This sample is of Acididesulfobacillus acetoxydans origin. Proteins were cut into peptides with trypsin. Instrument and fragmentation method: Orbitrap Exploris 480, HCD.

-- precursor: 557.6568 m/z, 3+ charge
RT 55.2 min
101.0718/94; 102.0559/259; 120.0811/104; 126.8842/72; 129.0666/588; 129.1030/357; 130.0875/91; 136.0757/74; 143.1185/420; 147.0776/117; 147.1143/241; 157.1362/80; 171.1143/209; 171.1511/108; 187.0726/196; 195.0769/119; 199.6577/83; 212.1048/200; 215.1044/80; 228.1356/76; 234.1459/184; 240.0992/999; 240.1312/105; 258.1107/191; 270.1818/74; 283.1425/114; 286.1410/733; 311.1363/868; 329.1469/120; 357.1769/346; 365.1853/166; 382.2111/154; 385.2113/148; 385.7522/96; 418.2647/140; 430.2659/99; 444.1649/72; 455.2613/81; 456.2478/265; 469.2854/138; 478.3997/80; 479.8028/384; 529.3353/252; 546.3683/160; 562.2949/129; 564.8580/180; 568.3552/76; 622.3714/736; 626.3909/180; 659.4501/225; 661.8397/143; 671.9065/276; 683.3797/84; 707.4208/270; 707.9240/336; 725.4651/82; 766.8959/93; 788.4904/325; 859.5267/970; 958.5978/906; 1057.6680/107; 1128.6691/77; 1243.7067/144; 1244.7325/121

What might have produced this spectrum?
EQAVDAVVAELKAISK
Conf.: high
Could also be: none in contention

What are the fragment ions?
240.0992 (b2-H2O) | 859.5267 (y8) | 958.5978 (y9) | 311.1363 (b3-H2O) | 622.3714 (y12^2) | 286.1410 (int(AVD)) | 143.1185 (int(AV-CO)) | 479.8028 (y9^2) | 129.1030 (y1-H2O) | 357.1769 (int(AVDA)) | 707.9240 (y14^2 13C) | 788.4904 (y7) | 671.9065 (y13^2) | 707.4208 (y14^2) | 102.0559 (a1) | 529.3353 (y10^2) | 147.1143 (y1) | 659.4501 (y6) | 171.1143 (int(AV)) | 187.0726 (int(DA)) | 258.1107 (b2) | 234.1459 (y2) | 564.8580 (y11^2) | 546.3683 (y5) | 385.2113 (int(VDAV)) | 418.2647 (y4) | 329.1469 (b3) | 1057.6680 (y10) | 430.2659 (y8^2) | 101.0718 (imm(Q)) | 130.0875 (y1-NH3) | 215.1044 (int(VD)) | 270.1818 (int(AVV))

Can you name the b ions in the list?
b2 and b3.

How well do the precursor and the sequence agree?
The theoretical value, m/z 557.6490, yields a relative error of +14.1 ppm.

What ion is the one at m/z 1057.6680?
At m/z 1057.6680 the ion is y10, which denotes the last 10 residues (VVAELKAISK), charge 1+.

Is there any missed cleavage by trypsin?
Total missed: 1 (after K12).